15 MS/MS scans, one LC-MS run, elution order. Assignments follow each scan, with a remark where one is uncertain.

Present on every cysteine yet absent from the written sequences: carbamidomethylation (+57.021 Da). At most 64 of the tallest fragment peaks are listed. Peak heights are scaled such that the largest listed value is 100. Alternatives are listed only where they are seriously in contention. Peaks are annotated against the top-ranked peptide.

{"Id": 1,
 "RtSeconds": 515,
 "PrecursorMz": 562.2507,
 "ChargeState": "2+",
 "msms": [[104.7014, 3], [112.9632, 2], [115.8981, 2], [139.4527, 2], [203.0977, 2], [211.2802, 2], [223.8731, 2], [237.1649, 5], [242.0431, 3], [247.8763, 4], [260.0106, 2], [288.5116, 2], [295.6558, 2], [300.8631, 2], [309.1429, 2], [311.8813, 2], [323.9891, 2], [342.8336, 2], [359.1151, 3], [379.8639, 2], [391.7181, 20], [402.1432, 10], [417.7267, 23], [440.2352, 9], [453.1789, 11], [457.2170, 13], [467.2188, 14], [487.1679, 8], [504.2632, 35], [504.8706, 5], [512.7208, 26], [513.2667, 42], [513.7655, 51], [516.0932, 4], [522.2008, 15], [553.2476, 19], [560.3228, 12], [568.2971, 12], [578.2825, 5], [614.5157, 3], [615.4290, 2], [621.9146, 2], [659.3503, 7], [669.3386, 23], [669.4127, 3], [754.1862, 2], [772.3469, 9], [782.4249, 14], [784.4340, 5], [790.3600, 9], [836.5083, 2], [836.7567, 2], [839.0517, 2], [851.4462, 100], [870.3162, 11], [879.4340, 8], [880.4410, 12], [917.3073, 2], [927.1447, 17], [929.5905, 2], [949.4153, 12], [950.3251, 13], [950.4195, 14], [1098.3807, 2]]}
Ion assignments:
- 440.2352: y3
- 568.2971: y4
- 669.3386: y5
- 782.4249: y6
- 391.7181: y6^2
- 949.4153: y7
- 851.4462: y7-H3PO4
- 513.2667: p-H3PO4^2
- 553.2476: p-H2O^2
- 513.7655: p-H3PO4^2 M+1
- 950.4195: y7 M+1
Assignment: SSS(+79.97)LTQHQR (prob. 70%); alternatively S(+79.97)SSLTQHQR (prob. 25%)
The fragments leave the site open.
Observed mass: 1122.487 Da

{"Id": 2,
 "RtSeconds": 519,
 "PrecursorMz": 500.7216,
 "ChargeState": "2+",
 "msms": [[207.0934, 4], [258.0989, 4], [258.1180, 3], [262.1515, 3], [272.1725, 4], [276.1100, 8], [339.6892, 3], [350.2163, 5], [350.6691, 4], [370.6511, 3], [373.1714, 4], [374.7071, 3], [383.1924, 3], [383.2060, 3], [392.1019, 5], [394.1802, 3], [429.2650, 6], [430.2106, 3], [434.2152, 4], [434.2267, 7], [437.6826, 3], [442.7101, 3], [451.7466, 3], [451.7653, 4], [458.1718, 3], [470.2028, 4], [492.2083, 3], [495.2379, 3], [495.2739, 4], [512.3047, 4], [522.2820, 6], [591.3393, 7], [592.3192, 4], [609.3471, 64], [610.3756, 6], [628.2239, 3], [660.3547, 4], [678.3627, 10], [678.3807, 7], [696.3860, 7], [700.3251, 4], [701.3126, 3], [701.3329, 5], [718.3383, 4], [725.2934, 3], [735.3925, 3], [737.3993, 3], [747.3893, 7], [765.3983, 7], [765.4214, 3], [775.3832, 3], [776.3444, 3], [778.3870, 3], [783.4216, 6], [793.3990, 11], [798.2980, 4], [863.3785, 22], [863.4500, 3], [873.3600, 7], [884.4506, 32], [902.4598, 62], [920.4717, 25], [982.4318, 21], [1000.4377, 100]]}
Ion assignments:
- 262.1515: y2
- 609.3471: y5
- 776.3444: y6
- 863.3785: y7
- 591.3393: y5-H2O
- 592.3192: y5-NH3
- 678.3627: y6-H3PO4
- 339.6892: y6-H3PO4^2
- 765.3983: y7-H3PO4
- 383.2060: y7-H3PO4^2
- 492.2083: p-NH3^2
- 1000.4377: p
Assignment: HSS(+79.97)PHISR (prob. 85%); alternatively HS(+79.97)SPHISR (prob. 15%)
The fragments leave the site open.
Elemental formula: C38H62N15O15P
Mass error: -0.1 ppm
Observed mass: 999.429 Da

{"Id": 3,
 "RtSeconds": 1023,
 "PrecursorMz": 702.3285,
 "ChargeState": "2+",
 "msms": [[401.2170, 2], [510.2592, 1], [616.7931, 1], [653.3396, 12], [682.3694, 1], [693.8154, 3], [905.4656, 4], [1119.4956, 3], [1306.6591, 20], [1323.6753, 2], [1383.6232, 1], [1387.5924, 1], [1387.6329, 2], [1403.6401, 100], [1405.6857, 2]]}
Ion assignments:
- 401.2170: y3
- 1119.4956: y10
- 616.7931: y11^2
- 682.3694: b7
- 905.4656: b10-H3PO4
- 653.3396: p-H3PO4^2
- 693.8154: p-NH3^2
- 1403.6401: p
Assignment: NGLPGSRPGS(+79.97)PER (prob. 90%)
Elemental formula: C54H91N20O22P
Mass error: +5.0 ppm
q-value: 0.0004
Observed mass: 1402.642 Da

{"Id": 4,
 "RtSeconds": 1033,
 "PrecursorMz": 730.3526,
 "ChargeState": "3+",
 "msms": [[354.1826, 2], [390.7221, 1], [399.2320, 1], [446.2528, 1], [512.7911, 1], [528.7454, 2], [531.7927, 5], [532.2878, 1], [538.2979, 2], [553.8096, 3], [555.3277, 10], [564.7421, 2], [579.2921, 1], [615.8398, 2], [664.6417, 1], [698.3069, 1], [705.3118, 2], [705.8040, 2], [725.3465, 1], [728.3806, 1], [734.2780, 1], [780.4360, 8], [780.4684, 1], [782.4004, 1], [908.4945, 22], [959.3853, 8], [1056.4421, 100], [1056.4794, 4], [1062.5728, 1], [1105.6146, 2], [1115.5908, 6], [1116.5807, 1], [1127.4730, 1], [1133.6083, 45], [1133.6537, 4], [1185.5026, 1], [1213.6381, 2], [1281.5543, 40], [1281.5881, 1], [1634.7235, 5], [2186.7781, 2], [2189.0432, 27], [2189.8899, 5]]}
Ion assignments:
- 734.2780: y5
- 959.3853: y7
- 1056.4421: y8
- 1127.4730: y9
- 1281.5543: y11
- 705.3118: y12^2
- 1634.7235: y14
- 555.3277: b5
- 780.4360: b7
- 390.7221: b7^2
- 908.4945: b8
- 1062.5728: b10
- 531.7927: b10^2
- 1133.6083: b11
- 615.8398: b12^2
- 728.3806: b14^2
- 538.2979: b5-NH3
- 1115.5908: b11-H2O
- 1116.5807: b11-NH3
- 1213.6381: b12-NH3
- 1105.6146: a11
- 2189.0432: p
- 579.2921: internal-PQQPGA
Assignment: KIGQQPQQPGAPPQQDY(+79.97)TK (prob. 90%)
Elemental formula: C92H146N27O33P
Mass error: +2.1 ppm
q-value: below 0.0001
Observed mass: 2188.036 Da

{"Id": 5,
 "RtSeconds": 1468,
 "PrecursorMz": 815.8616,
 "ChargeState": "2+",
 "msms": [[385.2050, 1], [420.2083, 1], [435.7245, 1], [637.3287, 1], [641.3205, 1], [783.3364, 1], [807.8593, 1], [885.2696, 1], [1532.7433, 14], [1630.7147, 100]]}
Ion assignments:
- 420.2083: y4
- 1630.7147: p
Assignment: TVLGS(+79.97)RELCDSEGK (prob. 35%); alternatively T(+79.97)VLGSRELCDSEGK (prob. 20%)
The fragments leave the site open.
Observed mass: 1629.709 Da

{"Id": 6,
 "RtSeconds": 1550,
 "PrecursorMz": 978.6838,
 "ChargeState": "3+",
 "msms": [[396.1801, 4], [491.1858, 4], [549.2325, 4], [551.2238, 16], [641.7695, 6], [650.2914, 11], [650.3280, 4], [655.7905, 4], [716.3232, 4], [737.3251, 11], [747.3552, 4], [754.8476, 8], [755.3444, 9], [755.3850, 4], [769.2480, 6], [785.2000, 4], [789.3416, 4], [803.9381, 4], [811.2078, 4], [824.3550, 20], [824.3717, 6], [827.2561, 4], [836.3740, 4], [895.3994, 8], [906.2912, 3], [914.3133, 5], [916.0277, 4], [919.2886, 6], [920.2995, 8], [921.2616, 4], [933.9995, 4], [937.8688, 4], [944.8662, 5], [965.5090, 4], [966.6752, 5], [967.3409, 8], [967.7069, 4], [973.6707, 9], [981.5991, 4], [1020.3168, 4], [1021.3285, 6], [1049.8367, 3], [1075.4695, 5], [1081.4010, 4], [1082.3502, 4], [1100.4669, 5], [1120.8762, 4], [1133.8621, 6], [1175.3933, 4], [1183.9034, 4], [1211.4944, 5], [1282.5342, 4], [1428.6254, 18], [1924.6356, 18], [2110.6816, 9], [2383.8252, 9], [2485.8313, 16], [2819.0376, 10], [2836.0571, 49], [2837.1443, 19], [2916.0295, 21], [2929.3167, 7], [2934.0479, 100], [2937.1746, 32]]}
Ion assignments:
- 551.2238: y4
- 650.2914: y5
- 737.3251: y6
- 824.3550: y7
- 895.3994: y8
- 549.2325: y10^2
- 1211.4944: y11
- 1282.5342: y12
- 641.7695: y12^2
- 2485.8313: y21
- 769.2480: b11^2
- 919.2886: b14^2
- 1924.6356: b15
- 1020.3168: b16^2
- 2110.6816: b17
- 2383.8252: b20
- 1133.8621: b19-H2O^2
- 1183.9034: b20-NH3^2
Assignment: RYEPY(+79.97)GMY(+79.97)SDDDANSDASSVCSER (prob. 60%); alternatively RY(+79.97)EPYGMY(+79.97)SDDDANSDASSVCSER (prob. 20%); alternatively RY(+79.97)EPY(+79.97)GMYSDDDANSDASSVCSER (prob. 10%)
The fragments leave the site open.
Observed mass: 2933.030 Da

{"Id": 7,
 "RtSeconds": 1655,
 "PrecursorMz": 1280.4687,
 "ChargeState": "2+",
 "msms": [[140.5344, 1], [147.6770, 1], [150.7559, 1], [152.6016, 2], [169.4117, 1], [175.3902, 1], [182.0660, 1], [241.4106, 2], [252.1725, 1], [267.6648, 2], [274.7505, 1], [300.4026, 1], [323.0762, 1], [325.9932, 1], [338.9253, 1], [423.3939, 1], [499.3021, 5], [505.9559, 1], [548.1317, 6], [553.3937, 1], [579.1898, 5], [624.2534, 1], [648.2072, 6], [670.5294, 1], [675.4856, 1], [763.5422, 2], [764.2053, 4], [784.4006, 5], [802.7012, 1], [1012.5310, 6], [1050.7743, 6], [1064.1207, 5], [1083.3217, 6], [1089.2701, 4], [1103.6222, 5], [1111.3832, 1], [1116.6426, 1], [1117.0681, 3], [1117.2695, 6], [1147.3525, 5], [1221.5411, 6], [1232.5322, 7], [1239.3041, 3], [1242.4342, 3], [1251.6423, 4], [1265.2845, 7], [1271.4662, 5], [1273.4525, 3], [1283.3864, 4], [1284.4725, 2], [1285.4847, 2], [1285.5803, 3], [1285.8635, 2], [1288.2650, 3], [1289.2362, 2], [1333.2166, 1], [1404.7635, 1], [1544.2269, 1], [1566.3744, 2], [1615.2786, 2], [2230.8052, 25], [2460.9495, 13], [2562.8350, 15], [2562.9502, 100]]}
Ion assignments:
- 499.3021: y4
- 1221.5411: y10
- 548.1317: b4
- 764.2053: b6
- 579.1898: b5-H3PO4
- 1271.4662: p-H2O^2
Assignment: GRS(+79.97)S(+79.97)ESSCGVDGDYEDAELNPR (prob. 45%); alternatively GRS(+79.97)SES(+79.97)SCGVDGDYEDAELNPR (prob. 5%)
The fragments leave the site open.
Observed mass: 2558.923 Da

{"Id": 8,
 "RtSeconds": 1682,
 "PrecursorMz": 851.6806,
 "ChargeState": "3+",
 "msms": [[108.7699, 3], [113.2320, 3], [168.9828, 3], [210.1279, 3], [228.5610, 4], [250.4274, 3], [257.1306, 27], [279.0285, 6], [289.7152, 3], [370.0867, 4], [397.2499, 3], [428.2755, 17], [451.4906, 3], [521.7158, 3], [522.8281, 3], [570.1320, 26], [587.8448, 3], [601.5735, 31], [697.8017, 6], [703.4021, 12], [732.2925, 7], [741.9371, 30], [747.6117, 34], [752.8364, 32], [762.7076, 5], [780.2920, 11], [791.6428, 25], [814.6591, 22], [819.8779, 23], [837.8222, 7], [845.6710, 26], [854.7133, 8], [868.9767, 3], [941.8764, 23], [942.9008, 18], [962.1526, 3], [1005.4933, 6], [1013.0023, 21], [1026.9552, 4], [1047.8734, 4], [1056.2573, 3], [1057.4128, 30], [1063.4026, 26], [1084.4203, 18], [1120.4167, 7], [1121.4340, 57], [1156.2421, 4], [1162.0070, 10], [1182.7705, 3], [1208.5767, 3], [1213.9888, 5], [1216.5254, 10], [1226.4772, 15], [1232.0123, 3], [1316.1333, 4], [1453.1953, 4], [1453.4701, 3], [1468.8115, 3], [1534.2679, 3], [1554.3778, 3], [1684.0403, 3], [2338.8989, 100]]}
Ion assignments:
- 697.8017: y12^2
- 941.8764: y16^2
- 1063.4026: y17^2
- 1120.4167: y18^2
- 2338.8989: y19
- 845.6710: p-H2O^3
Assignment: LTVNY(+79.97)EQCASGVHGPEGFHY(+79.97)K (prob. 85%)
Elemental formula: C106H155N29O39P2S
Mass error: -1.3 ppm
Observed mass: 2552.020 Da

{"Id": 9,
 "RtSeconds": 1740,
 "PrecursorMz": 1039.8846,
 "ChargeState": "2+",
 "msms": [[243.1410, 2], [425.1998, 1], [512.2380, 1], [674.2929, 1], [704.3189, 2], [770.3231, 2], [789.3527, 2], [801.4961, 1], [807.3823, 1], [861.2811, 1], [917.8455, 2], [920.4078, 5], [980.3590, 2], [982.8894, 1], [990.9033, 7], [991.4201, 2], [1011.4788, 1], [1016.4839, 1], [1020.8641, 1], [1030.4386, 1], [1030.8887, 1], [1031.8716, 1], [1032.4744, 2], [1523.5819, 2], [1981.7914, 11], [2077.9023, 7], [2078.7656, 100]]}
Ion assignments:
- 425.1998: y3
- 512.2380: y4
- 770.3231: y6-H2O
- 917.8455: b16-H3PO4^2
- 990.9033: p-H3PO4^2
- 1030.8887: p-H2O^2
- 2078.7656: p
Assignment: KMADTSS(+79.97)MDEDFESDYK (prob. 20%); alternatively KMADTS(+79.97)SMDEDFESDYK (prob. 15%); alternatively KMADTSSMDEDFES(+79.97)DYK (prob. 10%); alternatively KMADT(+79.97)SSMDEDFESDYK (prob. 10%)
The fragments leave the site open.
Observed mass: 2077.755 Da

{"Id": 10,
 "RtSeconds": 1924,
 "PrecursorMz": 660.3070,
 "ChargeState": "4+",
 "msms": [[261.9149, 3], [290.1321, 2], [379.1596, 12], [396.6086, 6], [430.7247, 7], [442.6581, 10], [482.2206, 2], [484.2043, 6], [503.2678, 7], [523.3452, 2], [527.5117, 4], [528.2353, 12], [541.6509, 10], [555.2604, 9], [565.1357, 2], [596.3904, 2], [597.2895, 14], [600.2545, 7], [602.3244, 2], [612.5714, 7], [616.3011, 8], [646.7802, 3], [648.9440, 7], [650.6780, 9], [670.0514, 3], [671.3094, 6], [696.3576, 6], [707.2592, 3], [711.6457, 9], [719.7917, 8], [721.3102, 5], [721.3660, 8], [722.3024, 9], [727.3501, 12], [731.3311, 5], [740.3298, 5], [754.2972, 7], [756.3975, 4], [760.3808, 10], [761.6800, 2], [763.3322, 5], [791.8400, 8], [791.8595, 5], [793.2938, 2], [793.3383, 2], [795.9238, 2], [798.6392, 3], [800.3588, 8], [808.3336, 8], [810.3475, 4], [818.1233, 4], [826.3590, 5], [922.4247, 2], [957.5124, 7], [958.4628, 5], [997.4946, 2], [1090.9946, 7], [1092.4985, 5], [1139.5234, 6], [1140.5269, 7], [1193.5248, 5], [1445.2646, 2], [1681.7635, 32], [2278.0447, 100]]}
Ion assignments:
- 616.3011: y5
- 791.8400: y12^2
- 528.2353: y12^3
- 1681.7635: y13
- 1090.9946: y18^2
- 2278.0447: y19
- 1139.5234: y19^2
- 826.3590: b9-H2O
- 484.2043: internal-PPDSS
- 597.2895: internal-PPDSSL
Assignment: TTGTPPDSSLVTY(+79.97)ELHSRPEQDK (prob. 60%)
Observed mass: 2637.199 Da

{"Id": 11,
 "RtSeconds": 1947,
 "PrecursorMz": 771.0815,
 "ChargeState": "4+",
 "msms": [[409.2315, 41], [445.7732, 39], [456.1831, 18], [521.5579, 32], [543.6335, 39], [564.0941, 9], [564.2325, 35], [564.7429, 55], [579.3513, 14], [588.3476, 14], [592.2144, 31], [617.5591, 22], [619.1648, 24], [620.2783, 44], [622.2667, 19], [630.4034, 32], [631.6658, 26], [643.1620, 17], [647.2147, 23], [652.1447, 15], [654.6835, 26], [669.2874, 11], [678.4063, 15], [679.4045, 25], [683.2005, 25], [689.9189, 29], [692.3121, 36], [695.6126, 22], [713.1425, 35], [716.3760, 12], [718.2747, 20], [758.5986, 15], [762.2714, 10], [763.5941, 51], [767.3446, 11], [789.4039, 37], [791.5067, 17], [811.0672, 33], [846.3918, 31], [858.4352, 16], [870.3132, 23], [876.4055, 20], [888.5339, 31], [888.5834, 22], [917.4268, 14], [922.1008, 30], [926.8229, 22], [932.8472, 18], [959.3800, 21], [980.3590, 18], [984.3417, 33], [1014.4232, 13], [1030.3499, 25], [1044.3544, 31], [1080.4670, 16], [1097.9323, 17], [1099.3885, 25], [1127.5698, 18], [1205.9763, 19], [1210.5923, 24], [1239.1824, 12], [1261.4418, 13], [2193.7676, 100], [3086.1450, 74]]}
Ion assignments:
- 409.2315: y3
- 678.4063: y6
- 888.5339: y8
- 926.8229: b15^2
- 984.3417: b16^2
- 2193.7676: b18
Assignment: VNNPDHSTY(+79.97)HDFDDDDPEPLVAVPHR (prob. 60%)
Observed mass: 3080.297 Da

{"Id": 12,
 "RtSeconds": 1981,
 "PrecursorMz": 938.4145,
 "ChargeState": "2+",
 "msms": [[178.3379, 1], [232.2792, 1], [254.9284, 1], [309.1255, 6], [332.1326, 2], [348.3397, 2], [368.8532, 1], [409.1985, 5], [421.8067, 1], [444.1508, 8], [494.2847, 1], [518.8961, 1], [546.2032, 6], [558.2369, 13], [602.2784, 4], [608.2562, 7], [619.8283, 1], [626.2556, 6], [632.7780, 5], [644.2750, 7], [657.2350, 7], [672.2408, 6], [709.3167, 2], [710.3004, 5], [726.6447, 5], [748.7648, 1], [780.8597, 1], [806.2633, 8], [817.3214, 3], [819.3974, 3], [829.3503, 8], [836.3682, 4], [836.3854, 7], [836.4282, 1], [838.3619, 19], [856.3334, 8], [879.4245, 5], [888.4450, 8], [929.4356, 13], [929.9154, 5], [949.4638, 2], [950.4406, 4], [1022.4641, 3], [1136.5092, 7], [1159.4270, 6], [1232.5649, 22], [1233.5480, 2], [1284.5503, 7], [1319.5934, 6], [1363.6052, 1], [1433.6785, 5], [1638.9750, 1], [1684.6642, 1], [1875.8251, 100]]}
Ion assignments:
- 836.3682: y7
- 949.4638: y8
- 1232.5649: y11
- 1319.5934: y12
- 838.3619: y14^2
- 444.1508: b3
- 644.2750: b5
- 856.3334: b7
- 1284.5503: b11
- 829.3503: y14-H2O^2
- 626.2556: b5-H2O
- 1022.4641: b9-H2O
- 929.9154: p-NH3^2
- 1875.8251: p
Assignment: VTY(+79.97)LSPDAIEDTESQK (prob. 99%)
Elemental formula: C77H123N18O34P
Mass error: -2.3 ppm
Observed mass: 1874.814 Da

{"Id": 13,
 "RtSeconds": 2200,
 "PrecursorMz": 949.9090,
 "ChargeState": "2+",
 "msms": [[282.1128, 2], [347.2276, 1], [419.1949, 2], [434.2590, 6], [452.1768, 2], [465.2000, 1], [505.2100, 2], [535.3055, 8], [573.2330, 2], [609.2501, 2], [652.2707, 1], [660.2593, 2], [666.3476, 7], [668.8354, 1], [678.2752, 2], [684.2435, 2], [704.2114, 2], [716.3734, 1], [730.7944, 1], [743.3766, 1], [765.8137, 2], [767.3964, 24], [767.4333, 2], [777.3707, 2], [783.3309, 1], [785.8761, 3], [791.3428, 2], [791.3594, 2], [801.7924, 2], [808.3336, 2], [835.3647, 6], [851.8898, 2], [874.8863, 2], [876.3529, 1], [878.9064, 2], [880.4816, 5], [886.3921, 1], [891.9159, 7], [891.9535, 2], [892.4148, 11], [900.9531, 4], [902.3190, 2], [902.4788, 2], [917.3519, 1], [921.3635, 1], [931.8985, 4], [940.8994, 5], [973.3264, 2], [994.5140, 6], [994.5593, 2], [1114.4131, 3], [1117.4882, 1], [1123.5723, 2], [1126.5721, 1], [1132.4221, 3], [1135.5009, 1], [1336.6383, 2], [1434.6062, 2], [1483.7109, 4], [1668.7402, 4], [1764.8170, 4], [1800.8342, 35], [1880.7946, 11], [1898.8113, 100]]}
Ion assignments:
- 347.2276: y3
- 434.2590: y4
- 535.3055: y5
- 666.3476: y6
- 767.3964: y7
- 880.4816: y8
- 994.5140: y9
- 1123.5723: y10
- 1434.6062: y13
- 791.3428: y14^2
- 1668.7402: y15
- 465.2000: b4
- 609.2501: b6
- 1132.4221: b10
- 1336.6383: y13-H3PO4
- 668.8354: y13-H3PO4^2
- 1483.7109: y14-H3PO4
- 785.8761: y15-H3PO4^2
- 678.2752: b7-H3PO4
- 921.3635: b9-H3PO4
- 1114.4131: b10-H2O
- 1135.5009: b11-H3PO4
- 940.8994: p-H2O^2
- 1898.8113: p
Assignment: ETSFGSS(+79.97)ENITMTSLSK (prob. 90%); alternatively ETSFGS(+79.97)SENITMTSLSK (prob. 10%)
The fragments leave the site open.
Elemental formula: C75H124N19O34PS
Mass error: +1.0 ppm
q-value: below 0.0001
Observed mass: 1897.803 Da

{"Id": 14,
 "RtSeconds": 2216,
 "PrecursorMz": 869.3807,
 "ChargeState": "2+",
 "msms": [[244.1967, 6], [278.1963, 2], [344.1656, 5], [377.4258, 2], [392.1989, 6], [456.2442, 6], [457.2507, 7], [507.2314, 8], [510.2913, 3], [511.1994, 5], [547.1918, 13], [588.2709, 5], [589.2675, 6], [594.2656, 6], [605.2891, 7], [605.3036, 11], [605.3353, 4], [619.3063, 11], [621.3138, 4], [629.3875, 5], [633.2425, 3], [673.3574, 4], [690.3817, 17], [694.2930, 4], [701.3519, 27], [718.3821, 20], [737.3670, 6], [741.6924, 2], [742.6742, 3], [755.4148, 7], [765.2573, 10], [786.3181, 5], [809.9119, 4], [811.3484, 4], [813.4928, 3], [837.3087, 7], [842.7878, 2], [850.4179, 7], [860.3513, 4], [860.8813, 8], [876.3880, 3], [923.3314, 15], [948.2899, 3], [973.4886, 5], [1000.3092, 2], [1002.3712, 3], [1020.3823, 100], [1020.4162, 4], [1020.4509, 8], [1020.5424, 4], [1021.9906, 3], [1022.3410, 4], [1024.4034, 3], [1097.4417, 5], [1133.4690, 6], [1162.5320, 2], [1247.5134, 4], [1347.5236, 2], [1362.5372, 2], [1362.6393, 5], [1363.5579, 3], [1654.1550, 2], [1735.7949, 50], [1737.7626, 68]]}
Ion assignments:
- 547.1918: y3
- 765.2573: y5
- 923.3314: y7
- 1020.3823: y8
- 1133.4690: y9
- 1247.5134: y10
- 1362.5372: y11
- 605.2891: b5
- 718.3821: b6
- 973.4886: b9
- 1002.3712: y8-H2O
- 588.2709: b5-NH3
- 701.3519: b6-NH3
- 690.3817: a6
- 860.8813: p-NH3^2
- 1737.7626: p
- 456.2442: internal-LDNL
Assignment: VYLDNLPSASMY(+79.97)ER (prob. 99%)
Elemental formula: C73H113N18O27PS
Mass error: -0.7 ppm
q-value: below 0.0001
Observed mass: 1736.747 Da

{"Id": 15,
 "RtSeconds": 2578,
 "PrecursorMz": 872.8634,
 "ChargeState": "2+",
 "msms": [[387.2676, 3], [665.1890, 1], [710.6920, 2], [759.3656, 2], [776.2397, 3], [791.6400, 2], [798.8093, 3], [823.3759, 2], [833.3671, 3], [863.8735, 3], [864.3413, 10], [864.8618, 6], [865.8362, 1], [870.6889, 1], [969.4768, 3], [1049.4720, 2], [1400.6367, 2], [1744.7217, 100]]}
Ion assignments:
- 387.2676: y3
- 969.4768: y7
- 776.2397: b5
- 863.8735: p-H2O^2
- 864.3413: p-NH3^2
- 1744.7217: p
Assignment: CTY(+79.97)RDPLY(+79.97)EIVR (prob. 50%); alternatively CT(+79.97)YRDPLY(+79.97)EIVR (prob. 10%)
The fragments leave the site open.
Observed mass: 1743.712 Da

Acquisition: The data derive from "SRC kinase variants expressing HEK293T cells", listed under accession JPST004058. Source organism: Homo sapiens. The digest was prepared with trypsin.